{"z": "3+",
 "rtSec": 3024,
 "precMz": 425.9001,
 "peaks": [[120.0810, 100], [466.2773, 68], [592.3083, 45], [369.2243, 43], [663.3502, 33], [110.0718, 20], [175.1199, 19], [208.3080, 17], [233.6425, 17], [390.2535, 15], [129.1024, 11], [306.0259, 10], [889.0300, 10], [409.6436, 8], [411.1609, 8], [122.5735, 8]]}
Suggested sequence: [+26.0157]-LLHSDAFPPPR
Estimated confidence: strong
Lower-ranked matches: none
Mods: an acetaldehyde adduct on the N-terminus
Precursor error: +1.0 ppm
Cleavages seen: 6 of 10
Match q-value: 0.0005
Ions assigned: 110.0718 is imm H, 120.0810 is imm F, 175.1199 is y1, 233.6425 is y4^2, 369.2243 is y3, 390.2535 is b3, 411.1609 is internal-HSDA, 466.2773 is y4, 592.3083 is b5, 663.3502 is b6

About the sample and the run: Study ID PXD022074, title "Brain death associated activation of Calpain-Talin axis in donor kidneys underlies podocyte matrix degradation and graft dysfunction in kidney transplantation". Species of origin: Homo sapiens. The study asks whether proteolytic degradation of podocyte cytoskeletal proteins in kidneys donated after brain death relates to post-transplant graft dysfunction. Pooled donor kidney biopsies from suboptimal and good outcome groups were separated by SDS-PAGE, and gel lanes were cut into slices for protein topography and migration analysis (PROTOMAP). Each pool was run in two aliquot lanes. Recorded for this sample: run type: fraction series; material: kidney cortex biopsy, pooled; fraction: gel slice 17. Protease used: trypsin. Data were collected on Q Exactive HF.